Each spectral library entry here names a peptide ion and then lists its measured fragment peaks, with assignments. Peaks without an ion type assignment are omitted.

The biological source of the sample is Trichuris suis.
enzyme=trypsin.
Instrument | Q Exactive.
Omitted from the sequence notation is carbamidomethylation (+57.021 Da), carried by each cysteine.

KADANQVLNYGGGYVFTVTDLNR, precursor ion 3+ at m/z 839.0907
175.1192 18 y1
201.1234 7 int. TV
228.1344 9 int. QV
327.2023 7 int. VLN
391.1988 7 int. LNY
402.2461 22 y3
517.2801 10 y4
618.3232 37 y5
628.3059 8 b6
717.3917 29 y6
727.3757 18 b7
818.4379 45 y7
947.4830 7 y8-H2O
954.5071 15 b9
965.5068 100 y8
1064.5778 35 y9
1117.5535 8 b10
1271.5911 7 b13-NH3
1288.6344 19 b13
1398.6923 12 y13
1451.6742 9 b14
Conf.: 0.99

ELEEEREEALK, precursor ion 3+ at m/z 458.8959
102.0554 73 a1
129.1024 100 y1-H2O
130.0865 76 y1-NH3
147.1130 100 y1
215.1395 41 a2
225.1236 26 b2-H2O
260.1971 20 y2
331.2339 14 y3
373.2158 15 y6^2
428.7307 10 y7-H2O^2
437.7346 33 y7^2
493.2508 18 y8-H2O^2
502.2568 44 y8^2
557.7736 46 y9-H2O^2
566.7776 57 y9^2
Conf.: 0.99

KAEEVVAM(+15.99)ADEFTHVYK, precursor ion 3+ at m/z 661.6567
147.1131 71 y1
183.1133 16 b2-NH3
310.1769 46 y2
329.1833 16 b3
330.1300 21 int. AEE
338.1816 19 int. THV
391.2345 44 y3-H2O
409.2446 16 y3
429.1993 21 int. AEEV
485.2499 15 int. FTHV
529.2991 24 a5
539.2852 15 b5-H2O
546.3075 25 y4
557.2940 81 b5
647.3539 28 y5
656.3622 70 b6
727.3979 100 b7
794.4226 37 y6
874.4364 17 b8
905.4514 20 y7-H2O
923.4588 28 y7
1038.4913 45 y8
1109.5237 48 y9
Conf.: 0.99

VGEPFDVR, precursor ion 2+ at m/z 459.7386
70.0658 49 imm(P)
72.0815 100 imm(V)
84.0450 17 imm(E-H2O)
102.0554 49 imm(E)
120.0810 24 imm(F)
129.1026 13 a2
157.0972 37 b2
158.0926 3 y1-NH3
159.0768 2 int. GE-CO
175.1189 25 y1
187.0715 11 int. GE
217.1330 7 int. PF-CO
245.1283 3 int. PF
257.1609 4 y2-NH3
258.1450 4 a3
274.1873 83 y2
286.1396 7 b3
317.1719 18 y5^2
360.1563 9 int. PFD
389.2139 11 y3
536.2816 13 y4
616.3090 4 y5-NH3
633.3361 50 y5
819.4001 12 y7
Conf.: 0.99

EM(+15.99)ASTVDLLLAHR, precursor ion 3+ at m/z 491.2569
102.0555 5 a1
110.0716 19 imm(H)
112.0874 4 imm(R-NH3)
158.0926 7 y1-NH3
159.0770 4 int. AS
171.0769 8 int. ST-H2O
173.1285 17 int. TV-CO
175.1191 46 y1
189.0876 6 int. ST
199.1805 9 int. LL-CO
201.1235 12 int. TV
209.1035 7 int. AH
213.0874 10 b2-CH4SO
227.1762 5 int. LL
229.1187 7 int. DL
248.6528 4 y4^2
259.0747 47 b2-H2O
277.0858 7 b2
295.1517 6 y2-NH3
312.1784 17 y2
316.1503 8 int. TVD
322.1866 6 int. LAH
330.1116 22 b3-H2O
348.1237 6 b3
366.1881 6 y3-NH3
383.2149 69 y3
403.1827 6 int. STVD
417.1443 5 b4-H2O
479.2753 5 y4-NH3
496.2989 100 y4
518.1943 6 b5-H2O
609.3834 49 y5
722.4683 20 y6
750.3016 6 b7
837.4945 44 y7
936.5634 11 y8
Conf.: 0.99

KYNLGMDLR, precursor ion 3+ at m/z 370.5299
84.0813 48 imm(K-NH3)
86.0969 89 imm(L/I)
101.1078 4 a1
104.0532 41 imm(M)
136.0757 57 imm(Y)
158.0924 8 y1-NH3
175.1190 35 y1
271.1765 8 y2-NH3
274.1547 4 b2-H2O
285.1553 3 int. NLG
288.2029 100 y2
292.1662 3 b2
386.2043 3 y3-NH3
388.1970 12 b3-H2O
389.1815 21 b3-NH3
403.2307 34 y3
406.2080 32 b3
502.2686 3 b4-NH3
519.2907 5 b4
534.2698 13 y4
548.3215 4 a5
576.3144 5 b5
591.2898 17 y5
Conf.: 0.99